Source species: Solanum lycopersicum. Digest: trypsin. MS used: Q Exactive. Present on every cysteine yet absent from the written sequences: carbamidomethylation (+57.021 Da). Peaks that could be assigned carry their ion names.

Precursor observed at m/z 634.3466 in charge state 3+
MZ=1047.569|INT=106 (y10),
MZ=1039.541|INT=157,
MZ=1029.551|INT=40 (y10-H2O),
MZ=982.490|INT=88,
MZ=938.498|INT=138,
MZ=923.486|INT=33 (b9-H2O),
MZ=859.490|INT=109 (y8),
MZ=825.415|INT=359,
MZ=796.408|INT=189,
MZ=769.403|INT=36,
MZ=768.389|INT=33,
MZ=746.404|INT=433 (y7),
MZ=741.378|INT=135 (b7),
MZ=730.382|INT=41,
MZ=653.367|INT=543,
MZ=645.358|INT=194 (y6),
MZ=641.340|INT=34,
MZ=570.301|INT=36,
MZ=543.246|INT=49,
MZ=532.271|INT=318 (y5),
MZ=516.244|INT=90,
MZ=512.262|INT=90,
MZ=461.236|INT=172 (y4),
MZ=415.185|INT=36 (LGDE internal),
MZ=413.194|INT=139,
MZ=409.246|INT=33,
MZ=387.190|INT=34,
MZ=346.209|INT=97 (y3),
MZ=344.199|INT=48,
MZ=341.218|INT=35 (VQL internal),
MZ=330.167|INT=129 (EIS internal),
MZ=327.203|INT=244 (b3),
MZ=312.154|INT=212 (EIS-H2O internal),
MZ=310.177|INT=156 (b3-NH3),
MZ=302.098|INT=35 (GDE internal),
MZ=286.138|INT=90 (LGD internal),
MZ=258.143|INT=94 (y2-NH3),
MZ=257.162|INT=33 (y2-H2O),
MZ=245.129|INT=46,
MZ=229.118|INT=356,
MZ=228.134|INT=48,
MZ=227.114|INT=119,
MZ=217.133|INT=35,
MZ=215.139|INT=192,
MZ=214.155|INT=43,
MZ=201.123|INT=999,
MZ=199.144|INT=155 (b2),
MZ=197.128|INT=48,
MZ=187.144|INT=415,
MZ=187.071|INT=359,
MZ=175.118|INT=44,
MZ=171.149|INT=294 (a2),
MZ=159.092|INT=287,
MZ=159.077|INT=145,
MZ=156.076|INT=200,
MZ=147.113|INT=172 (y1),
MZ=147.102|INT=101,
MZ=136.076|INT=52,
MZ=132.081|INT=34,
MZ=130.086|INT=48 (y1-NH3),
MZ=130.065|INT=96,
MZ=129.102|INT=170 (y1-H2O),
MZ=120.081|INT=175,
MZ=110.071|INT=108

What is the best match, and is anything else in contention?
1) VVQLGDEISTLTLADAQK: 99%